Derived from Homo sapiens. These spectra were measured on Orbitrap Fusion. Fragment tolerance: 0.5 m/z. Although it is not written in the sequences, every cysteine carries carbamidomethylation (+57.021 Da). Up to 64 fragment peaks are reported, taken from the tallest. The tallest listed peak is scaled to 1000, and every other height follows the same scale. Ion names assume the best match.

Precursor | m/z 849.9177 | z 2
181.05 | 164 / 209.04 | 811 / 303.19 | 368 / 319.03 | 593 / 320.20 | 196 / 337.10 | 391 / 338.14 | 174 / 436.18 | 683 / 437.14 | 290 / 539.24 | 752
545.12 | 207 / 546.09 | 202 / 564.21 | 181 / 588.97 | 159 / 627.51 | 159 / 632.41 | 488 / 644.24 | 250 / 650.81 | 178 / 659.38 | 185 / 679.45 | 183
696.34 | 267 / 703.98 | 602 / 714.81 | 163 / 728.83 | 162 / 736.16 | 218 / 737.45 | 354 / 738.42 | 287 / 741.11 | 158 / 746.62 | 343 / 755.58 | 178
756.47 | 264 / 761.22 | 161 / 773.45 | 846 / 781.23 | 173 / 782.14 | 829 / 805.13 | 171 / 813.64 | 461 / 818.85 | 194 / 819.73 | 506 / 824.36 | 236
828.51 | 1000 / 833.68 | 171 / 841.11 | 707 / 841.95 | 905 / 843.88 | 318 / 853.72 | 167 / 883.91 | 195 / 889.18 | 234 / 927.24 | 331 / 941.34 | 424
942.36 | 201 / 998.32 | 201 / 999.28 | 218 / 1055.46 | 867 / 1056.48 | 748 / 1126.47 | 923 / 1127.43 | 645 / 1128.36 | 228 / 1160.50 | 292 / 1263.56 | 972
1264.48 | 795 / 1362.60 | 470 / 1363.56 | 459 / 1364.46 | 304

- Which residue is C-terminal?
  Arginine (R)

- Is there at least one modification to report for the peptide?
  Yes, record a heavy SILAC label on R16.

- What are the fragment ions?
    539.24 y4
  773.45 y6
  941.34 y8
  998.32 y9
  1055.46 y10
  1126.47 y11
  564.21 y11(2+)
  1263.56 y12
  632.41 y12(2+)
  1362.60 y13
  209.04 b2
  337.10 b3
  436.18 b4
  644.24 b6
  1160.50 b12
  319.03 b3-18
  181.05 a2
  841.11 prec-18(2+)
  942.36 y8 M+1
  1127.43 y11 M+1
  1264.48 y12 M+1
  1363.56 y13 M+1

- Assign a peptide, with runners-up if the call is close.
  HAQVHAGGPAPHPCPR(+10) (confidence 99%)

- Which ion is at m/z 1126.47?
  It is y11 at m/z 1126.47: the last 11 residues (AGGPAPHPCPR), charge 1+.

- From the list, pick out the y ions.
  y4, y6, y8, y9, y10, y11, y12 and y13.